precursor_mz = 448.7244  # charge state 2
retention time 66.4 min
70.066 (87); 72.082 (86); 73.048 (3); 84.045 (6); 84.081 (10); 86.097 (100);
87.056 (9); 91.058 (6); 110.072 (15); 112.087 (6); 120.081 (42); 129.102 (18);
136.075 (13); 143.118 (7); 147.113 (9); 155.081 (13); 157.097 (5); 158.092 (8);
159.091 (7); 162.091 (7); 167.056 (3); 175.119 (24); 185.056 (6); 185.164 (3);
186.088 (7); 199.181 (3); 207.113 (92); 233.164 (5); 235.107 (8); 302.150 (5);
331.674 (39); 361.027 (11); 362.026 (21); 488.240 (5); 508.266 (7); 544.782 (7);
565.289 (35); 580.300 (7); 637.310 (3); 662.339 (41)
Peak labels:
y1+ 175.12
y3+ 508.27
y4+ 565.29
y5+ 662.34
y5++ 331.67
b2+ 235.11
y1-NH3+ 158.09
a2+ 207.11
internal PG 155.08
internal FPG 302.15
Imm-P 70.07
Imm-R-NH3 112.09
Imm-F 120.08
Imm-W 159.09
Potential peptides:
1. SFPGFWR, probability 98%
Mods: none | Elemental formula: C45H57N11O9 | Error: +0.2 ppm | Bonds covered: 4 of 6 | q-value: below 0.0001 | Source protein: 3-phosphoshikimate 1-carboxyvinyltransferase (MXAN_3520, Q1D6K9) | Position in protein: 411-417 | Taxon: Myxococcus xanthus | Residues the ladder does not order: S1-F2, F5-W6

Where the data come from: This one is from Myxococcus xanthus DK 1622. Sample details: strain: DK1622 derivative. The digestion used trypsin. Measurements were performed with Q Exactive as the instrument.